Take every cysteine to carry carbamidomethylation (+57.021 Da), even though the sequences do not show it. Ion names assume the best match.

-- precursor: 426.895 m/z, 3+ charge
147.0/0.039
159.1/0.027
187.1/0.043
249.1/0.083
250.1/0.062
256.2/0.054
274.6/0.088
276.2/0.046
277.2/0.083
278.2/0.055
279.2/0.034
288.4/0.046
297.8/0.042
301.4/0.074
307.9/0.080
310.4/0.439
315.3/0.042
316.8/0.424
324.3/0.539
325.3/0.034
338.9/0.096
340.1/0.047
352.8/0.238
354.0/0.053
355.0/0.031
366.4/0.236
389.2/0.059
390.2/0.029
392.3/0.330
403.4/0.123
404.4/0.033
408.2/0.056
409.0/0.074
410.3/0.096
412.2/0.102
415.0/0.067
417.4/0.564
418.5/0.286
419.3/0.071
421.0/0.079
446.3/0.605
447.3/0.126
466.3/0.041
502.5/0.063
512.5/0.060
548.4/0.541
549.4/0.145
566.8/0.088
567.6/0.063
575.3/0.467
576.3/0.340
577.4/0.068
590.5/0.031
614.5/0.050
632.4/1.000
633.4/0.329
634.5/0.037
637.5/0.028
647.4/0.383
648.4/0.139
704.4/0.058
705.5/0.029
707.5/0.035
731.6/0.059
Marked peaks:
mz,ion
147.0,y1
590.5,y5
647.4,y6
324.3,y6 2+
704.4,y7
352.8,y7 2+
502.5,y10 2+
276.2,b2
575.3,b5
632.4,b6
316.8,b6 2+
307.9,b6-H2O 2+
566.8,b11 2+ or y11-H2O 2+
633.4,b6 isotope
648.4,y6 isotope
705.5,y7 isotope
Match: KM[Oxidation]ADLGGSEKVK
Confidence in the match: 98%
Other possibilities: none close
Calculated monoisotopic mass: 1277.6649 Da | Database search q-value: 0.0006 | From protein: Uncharacterized ABC transporter ATP-binding protein YkpA (ykpA, O31716) | Neutral mass: 1277.663 Da | Order not shown by the fragments: K1-M2, A3-L5, S8-V11

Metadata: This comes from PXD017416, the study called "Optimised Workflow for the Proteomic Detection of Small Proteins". The sample was taken from Bacillus subtilis subsp. subtilis str. 168. Sample conditions: strain: 168 trp+; material: cells (intracellular proteins); extract: Lys-C digest; method: LTQ Orbitrap Elite, CID. Tandem mass spectra were obtained by CID. Fragment masses are of low resolution, good to about 0.5 m/z.